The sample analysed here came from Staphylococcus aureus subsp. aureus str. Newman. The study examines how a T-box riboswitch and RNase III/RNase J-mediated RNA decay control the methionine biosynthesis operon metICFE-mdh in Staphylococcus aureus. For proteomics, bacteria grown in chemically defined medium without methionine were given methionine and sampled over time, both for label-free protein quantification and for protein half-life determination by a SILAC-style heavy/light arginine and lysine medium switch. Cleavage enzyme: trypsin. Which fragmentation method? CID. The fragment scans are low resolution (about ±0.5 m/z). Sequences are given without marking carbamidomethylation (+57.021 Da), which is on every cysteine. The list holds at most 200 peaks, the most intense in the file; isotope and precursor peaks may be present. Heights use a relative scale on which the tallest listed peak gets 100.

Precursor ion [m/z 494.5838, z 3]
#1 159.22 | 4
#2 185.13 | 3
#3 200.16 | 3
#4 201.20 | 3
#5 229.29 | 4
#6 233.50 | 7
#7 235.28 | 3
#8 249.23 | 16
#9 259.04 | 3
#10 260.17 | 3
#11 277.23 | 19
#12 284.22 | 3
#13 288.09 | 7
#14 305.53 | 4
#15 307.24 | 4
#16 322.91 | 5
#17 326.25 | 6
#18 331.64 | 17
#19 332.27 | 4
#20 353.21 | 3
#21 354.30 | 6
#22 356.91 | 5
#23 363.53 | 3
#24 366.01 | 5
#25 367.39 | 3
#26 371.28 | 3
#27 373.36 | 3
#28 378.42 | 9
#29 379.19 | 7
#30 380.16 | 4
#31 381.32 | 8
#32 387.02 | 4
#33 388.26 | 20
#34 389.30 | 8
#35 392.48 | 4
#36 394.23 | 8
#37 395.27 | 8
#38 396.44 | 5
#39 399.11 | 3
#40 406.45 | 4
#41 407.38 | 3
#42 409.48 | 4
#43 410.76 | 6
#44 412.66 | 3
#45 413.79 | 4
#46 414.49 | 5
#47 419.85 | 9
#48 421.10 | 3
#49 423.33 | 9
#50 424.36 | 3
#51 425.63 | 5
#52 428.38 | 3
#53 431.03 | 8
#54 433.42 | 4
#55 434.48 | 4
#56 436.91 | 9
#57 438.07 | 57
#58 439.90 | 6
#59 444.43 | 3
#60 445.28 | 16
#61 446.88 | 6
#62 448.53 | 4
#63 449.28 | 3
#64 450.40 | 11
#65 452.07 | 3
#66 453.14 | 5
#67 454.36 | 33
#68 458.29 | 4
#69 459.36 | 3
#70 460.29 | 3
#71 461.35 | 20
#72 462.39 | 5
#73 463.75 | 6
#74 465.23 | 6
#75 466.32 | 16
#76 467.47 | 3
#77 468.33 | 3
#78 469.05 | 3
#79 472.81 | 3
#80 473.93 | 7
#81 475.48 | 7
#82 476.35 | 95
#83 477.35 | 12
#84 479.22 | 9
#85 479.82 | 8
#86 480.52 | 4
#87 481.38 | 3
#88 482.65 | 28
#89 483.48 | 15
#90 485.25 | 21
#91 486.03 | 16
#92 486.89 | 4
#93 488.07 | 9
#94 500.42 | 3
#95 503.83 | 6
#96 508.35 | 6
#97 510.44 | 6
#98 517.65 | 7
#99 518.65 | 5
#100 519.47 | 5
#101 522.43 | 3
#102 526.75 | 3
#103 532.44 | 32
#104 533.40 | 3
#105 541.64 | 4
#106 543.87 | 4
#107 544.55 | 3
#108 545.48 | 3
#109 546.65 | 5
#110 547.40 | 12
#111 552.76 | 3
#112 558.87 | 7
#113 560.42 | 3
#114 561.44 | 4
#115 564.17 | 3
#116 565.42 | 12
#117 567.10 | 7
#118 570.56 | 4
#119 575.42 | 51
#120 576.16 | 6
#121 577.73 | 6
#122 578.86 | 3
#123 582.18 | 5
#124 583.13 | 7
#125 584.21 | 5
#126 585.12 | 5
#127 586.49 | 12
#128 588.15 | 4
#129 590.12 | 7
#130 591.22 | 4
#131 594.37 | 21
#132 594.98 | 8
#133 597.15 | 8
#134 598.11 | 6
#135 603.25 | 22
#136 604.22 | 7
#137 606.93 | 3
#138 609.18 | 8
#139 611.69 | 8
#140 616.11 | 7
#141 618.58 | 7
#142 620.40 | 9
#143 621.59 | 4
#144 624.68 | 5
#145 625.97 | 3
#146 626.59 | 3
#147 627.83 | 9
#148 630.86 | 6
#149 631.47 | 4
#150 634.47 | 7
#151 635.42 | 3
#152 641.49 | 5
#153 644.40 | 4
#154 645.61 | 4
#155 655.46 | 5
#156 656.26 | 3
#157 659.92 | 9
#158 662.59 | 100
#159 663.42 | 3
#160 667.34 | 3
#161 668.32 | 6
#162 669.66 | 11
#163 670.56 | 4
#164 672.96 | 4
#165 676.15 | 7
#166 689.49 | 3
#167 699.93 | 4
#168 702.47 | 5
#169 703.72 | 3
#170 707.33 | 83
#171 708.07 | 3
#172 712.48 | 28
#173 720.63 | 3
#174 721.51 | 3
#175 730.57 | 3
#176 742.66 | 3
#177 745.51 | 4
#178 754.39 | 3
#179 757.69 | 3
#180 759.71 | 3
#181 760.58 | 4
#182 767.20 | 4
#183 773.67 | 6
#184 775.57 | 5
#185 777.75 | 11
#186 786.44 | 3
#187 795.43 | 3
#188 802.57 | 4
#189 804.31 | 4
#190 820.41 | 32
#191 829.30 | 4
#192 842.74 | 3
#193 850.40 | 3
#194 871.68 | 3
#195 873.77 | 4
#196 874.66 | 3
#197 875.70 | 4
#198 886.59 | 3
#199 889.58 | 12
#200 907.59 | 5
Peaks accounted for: {"476.35": "y4", "575.42": "y5", "662.59": "y6", "331.64": "y6(2+)", "388.26": "y7(2+)", "277.23": "b2", "707.33": "b6", "820.41": "b7", "454.36": "b8(2+)", "547.40": "b10(2+)", "594.37": "y11-H2O(2+)", "445.28": "b8-H2O(2+)", "249.23": "a2", "477.35": "y4 iso1", "663.42": "y6 iso1"}
Plausible peptides:
#1 YLGDEEISVSELK: 0.99
PTMs: none; Chemical formula: C65H104N14O25; Monoisotopic mass: 1480.7297 Da; Error: -0.1 ppm; Explained intensity: 32%; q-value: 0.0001; Organism: Staphylococcus aureus; Measured neutral mass: 1480.730 Da; Residues whose order the peaks leave open: Y1-L2, G3-E6, E11-K13